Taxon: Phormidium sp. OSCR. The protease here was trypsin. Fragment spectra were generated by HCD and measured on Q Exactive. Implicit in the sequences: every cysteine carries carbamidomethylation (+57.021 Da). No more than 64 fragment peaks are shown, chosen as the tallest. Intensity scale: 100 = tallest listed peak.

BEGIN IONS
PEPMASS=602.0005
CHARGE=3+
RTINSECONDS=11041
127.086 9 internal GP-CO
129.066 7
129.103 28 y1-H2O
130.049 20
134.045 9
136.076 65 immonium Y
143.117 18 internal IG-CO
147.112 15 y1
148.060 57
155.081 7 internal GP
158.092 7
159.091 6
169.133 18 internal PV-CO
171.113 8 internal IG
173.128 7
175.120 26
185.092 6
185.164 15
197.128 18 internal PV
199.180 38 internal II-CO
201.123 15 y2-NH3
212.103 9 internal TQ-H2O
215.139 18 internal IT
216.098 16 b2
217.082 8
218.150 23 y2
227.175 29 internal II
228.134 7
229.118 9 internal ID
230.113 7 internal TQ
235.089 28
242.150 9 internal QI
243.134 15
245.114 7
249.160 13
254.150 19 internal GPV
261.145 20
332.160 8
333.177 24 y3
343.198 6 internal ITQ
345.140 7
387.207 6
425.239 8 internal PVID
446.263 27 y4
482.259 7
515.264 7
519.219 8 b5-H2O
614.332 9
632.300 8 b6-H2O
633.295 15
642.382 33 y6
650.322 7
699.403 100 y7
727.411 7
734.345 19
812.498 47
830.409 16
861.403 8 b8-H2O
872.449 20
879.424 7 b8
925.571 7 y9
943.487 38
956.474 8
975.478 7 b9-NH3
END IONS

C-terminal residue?
Residue: lysine (K).

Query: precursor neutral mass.
Evaluating 3 × (m/z − 1.00728) gives 1802.980 Da.

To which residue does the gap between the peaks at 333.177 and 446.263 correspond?
For a gap of 113.086, the match is leucine or isoleucine (L/I), with residue mass 113.084.

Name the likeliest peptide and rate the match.
TNTGYITQIIGPVIDAK
Confidence: very high, 99%

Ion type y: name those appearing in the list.
y1, y2, y3, y4, y6, y7 and y9.